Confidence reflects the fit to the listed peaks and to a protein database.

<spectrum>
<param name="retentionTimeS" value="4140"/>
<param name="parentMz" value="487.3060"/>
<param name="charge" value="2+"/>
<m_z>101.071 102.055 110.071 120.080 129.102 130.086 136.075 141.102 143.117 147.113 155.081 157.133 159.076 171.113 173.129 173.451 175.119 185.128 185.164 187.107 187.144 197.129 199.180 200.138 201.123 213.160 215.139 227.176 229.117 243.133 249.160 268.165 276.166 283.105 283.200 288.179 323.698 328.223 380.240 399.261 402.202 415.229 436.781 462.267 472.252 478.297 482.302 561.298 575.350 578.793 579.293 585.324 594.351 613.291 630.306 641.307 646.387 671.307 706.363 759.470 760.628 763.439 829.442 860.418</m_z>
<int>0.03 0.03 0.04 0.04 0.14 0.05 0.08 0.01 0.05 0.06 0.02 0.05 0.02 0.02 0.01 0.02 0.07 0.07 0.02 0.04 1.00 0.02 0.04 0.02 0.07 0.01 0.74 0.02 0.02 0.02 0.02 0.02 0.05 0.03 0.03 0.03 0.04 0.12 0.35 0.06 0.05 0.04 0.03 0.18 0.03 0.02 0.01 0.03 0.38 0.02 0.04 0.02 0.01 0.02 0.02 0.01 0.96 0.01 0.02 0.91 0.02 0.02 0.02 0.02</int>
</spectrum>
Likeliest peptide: TLIALK[Carboxymethyl]TR (75%)
Labelled peaks:
175.119  y1 +R
276.166  y2 +T
462.267  y3 +K[Carboxymethyl]
575.350  y4 +L
288.179  y4(2+)
646.387  y5 +A
323.698  y5(2+)
759.470  y6 +I
380.240  y6(2+)
436.781  y7(2+) +L
215.139  b2 +TL
328.223  b3 +I
399.261  b4 +A
197.129  b2-H2O
187.144  a2
478.297  precursor-H2O(2+)
157.133  internal-IA-CO
185.128  internal-IA
199.180  internal-LI-CO
227.176  internal-LI

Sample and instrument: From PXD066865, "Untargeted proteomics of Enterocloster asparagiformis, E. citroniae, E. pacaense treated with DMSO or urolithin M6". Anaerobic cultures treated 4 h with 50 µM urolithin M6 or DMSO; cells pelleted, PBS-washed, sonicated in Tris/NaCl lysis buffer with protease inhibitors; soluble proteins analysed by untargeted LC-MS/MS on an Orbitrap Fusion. Digestion enzyme: trypsin. Source instrument: Orbitrap Fusion.